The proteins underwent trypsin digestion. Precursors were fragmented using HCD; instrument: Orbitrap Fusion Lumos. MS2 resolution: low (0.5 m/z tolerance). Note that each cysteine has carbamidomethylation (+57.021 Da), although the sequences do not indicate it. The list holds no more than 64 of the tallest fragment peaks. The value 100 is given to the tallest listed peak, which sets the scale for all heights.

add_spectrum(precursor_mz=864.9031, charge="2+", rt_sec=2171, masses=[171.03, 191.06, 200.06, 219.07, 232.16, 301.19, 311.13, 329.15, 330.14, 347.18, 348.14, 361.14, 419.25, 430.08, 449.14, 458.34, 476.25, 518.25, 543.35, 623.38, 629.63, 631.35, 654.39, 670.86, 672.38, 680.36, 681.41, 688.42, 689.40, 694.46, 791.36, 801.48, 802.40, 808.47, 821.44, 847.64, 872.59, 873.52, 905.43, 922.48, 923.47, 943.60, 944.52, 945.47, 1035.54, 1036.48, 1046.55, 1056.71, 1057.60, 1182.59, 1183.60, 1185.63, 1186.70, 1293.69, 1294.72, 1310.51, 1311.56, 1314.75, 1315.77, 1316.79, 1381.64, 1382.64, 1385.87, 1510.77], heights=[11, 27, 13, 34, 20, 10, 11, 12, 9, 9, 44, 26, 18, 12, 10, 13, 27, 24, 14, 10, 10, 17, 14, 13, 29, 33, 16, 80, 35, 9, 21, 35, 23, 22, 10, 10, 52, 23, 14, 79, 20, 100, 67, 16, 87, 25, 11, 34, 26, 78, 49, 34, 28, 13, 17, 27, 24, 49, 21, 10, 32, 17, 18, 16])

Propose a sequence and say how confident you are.
* AFEAQFLNQGFDEGR (high)

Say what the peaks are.
191.06	a2
219.07	b2
232.16	y2
348.14	b3
361.14	y3
419.25	b4
476.25	y4
518.25	y9++
623.38	y5
680.36	y6
681.41	y6 isotope
694.46	b6
791.36	y7-NH3
808.47	y7
905.43	y8-NH3
922.48	y8
923.47	y8 isotope
1035.54	y9
1036.48	y9 isotope
1182.59	y10
1183.60	y10 isotope
1310.51	y11
1311.56	y11 isotope
1381.64	y12
1382.64	y12 isotope
1510.77	y13

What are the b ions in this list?
b2, b3, b4 and b6.

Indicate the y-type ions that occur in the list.
y2, y3, y4, y5, y6, y7, y8, y9, y10, y11, y12 and y13.